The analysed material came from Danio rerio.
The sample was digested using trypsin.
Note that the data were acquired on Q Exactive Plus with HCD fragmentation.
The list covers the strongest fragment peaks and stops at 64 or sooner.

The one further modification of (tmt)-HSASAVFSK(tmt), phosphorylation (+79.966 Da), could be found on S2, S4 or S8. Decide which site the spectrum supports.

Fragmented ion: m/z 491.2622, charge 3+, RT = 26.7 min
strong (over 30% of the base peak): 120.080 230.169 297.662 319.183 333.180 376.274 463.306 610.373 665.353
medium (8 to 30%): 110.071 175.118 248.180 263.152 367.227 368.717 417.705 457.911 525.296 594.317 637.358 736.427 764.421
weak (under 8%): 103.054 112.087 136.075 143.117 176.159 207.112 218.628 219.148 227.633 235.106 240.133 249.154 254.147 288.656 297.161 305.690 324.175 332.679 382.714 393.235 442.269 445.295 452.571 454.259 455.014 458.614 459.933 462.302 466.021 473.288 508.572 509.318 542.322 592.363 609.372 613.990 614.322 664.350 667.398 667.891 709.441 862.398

The evidence from b3++ at 263.152, b2 at 454.259 and b3 at 525.296 fits S4 and not S2. When tested against y2 at 463.306, y3 at 610.373 and y4 at 709.441, the placement at S4 holds and the placement at S8 does not. The modification sits at S4, so the peptide is (tmt)-HSAS(ph)AVFSK(tmt).

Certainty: 99%
Marked peaks:
110.071	imm. H
120.080	imm. F
207.112	internal FS-CO
218.628	b2-H2O++
227.633	b2++
230.169	tag ion
235.106	internal FS
254.147	b3-H2O++
263.152	b3++
297.662	b4-H3PO4++
305.690	y3++
333.180	b5-H3PO4++
367.227	b1
376.274	y1
382.714	b6-H3PO4++
445.295	y2-H2O
454.259	b2
463.306	y2
525.296	b3
592.363	y3-H2O
594.317	b4-H3PO4
610.373	y3
665.353	b5-H3PO4
709.441	y4
764.421	b6-H3PO4
862.398	b6